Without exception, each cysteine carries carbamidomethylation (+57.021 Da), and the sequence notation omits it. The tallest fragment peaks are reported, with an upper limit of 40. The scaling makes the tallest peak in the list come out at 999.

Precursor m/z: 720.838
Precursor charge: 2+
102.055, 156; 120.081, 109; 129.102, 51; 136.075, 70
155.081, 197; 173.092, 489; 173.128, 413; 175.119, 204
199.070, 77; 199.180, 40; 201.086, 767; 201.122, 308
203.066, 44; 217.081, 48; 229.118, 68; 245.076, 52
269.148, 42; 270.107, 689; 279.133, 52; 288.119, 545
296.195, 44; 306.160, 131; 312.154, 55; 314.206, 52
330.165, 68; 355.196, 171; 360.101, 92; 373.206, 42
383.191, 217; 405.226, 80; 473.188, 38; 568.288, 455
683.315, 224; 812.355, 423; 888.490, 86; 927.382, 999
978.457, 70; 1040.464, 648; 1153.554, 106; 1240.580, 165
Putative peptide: AESLLDEDYVMR (0.99)
Modifications: none | Formula: C61H97N15O23S | Calculated mass: 1439.6602 Da | Bond coverage: 10 of 11 | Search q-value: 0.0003 | Protein match: Carbamoyl phosphate synthase arginine-specific large chain (DASC09_018130, A0AAV5QI21) | Observed mass: 1439.661 Da | Order not shown by the fragments: A1-E2
Marked peaks:
- 102.055: imm. E
- 136.075: imm. Y
- 173.092: a2+
- 173.128: internal SL-CO
- 175.119: y1+
- 199.070: internal ES-H2O
- 201.086: b2+
- 201.122: internal SL
- 217.081: internal ES
- 229.118: internal LD
- 245.076: internal DE
- 270.107: b3-H2O+
- 288.119: b3+
- 296.195: internal SLL-H2O
- 306.160: y2+
- 312.154: internal ESL-H2O
- 314.206: internal SLL
- 330.165: internal ESL
- 360.101: internal DED
- 383.191: b4-H2O+
- 405.226: y3+
- 473.188: internal LDED
- 568.288: y4+
- 683.315: y5+
- 812.355: y6+
- 927.382: y7+
- 1040.464: y8+
- 1153.554: y9+
- 1240.580: y10+

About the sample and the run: The proteins had been digested by trypsin. For these measurements the instrument was Q Exactive. Multiply charged fragments may be listed at their singly charged m/z, since the data were charge-deconvoluted.